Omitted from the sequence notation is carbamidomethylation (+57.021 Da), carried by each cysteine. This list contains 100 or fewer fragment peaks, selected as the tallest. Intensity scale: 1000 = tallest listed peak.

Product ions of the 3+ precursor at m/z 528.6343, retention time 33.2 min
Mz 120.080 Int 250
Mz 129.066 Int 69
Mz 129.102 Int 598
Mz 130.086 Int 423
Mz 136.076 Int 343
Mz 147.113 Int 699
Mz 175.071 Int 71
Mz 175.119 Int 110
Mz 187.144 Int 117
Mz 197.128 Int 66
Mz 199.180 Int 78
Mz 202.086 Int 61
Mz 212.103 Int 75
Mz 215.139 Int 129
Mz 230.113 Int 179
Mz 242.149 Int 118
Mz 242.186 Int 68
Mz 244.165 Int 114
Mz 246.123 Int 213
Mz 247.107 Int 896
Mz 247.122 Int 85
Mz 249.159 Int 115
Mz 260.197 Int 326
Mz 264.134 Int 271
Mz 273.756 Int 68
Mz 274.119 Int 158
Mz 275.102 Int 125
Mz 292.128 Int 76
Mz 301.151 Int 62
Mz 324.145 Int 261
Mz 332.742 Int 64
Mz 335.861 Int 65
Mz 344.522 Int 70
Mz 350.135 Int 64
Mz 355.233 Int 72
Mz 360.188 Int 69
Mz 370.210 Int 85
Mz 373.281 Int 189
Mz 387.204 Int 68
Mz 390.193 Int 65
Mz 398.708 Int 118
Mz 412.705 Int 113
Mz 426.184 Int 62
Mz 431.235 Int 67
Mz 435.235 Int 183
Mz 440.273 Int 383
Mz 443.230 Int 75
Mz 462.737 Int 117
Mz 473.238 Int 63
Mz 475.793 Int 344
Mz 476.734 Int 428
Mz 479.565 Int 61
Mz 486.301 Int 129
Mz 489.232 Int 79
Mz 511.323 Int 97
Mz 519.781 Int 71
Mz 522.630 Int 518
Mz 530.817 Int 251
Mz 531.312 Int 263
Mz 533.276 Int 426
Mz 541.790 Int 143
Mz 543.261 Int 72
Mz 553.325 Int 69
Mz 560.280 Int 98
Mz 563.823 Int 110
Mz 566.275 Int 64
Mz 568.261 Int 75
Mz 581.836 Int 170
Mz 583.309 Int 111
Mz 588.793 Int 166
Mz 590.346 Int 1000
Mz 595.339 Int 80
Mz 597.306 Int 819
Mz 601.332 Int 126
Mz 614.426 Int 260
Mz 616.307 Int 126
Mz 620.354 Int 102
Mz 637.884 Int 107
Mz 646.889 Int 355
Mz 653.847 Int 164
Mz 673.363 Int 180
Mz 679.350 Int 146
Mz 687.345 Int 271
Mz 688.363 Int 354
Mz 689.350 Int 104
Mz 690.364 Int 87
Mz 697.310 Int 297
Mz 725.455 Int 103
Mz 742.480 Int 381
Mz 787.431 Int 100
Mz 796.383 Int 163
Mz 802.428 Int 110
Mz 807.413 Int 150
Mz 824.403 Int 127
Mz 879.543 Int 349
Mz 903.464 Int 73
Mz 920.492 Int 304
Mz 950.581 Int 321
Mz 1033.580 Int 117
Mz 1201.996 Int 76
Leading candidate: QYLTQAHQLQLLK (very high, 99%)
Modified residues: none | Molecular formula: C72H118N20O20 | Theoretical neutral mass: 1582.8831 Da | Intensity explained: 60% | Precursor neutral mass: 1582.881 Da | Order taken from the database: Q1-Y2, T4-Q5, L9-Q10
Annotation: 590.346 is y10²⁺; 597.306 is b10-H2O²⁺; 147.113 is y1; 129.102 is y1-H2O; 522.630 is precursor-H2O³⁺; 476.734 is b8-H2O²⁺; 533.276 is b9-H2O²⁺; 130.086 is y1-NH3; 440.273 is y7²⁺; 742.480 is y6; 646.889 is y11²⁺; 879.543 is y7; 475.793 is y8²⁺; 136.076 is imm. Y; 260.197 is y2; 950.581 is y8; 264.134 is a2; 687.345 is b6-H2O; 531.312 is y9-NH3²⁺; 614.426 is y5; 373.281 is y3; 230.113 is internal TQ; 581.836 is y10-NH3²⁺; 653.847 is b11-H2O²⁺; 274.119 is b2-H2O; 215.139 is internal LT; 824.403 is b7-H2O; 616.307 is b5-H2O; 275.102 is b2-NH3; 242.149 is internal QL; 187.144 is y3²⁺; 412.705 is b7-H2O²⁺; 637.884 is y11-H2O²⁺; 725.455 is y6-NH3; 370.210 is internal QLQ; 489.232 is b4-NH3; 292.128 is b2; 212.103 is internal TQ-H2O; 355.233 is internal LQL; 387.204 is b3-H2O; 242.186 is y2-H2O; 197.128 is internal LT-H2O; 301.151 is internal TQA

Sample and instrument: Digestion protease: trypsin. Acquired on Orbitrap Fusion.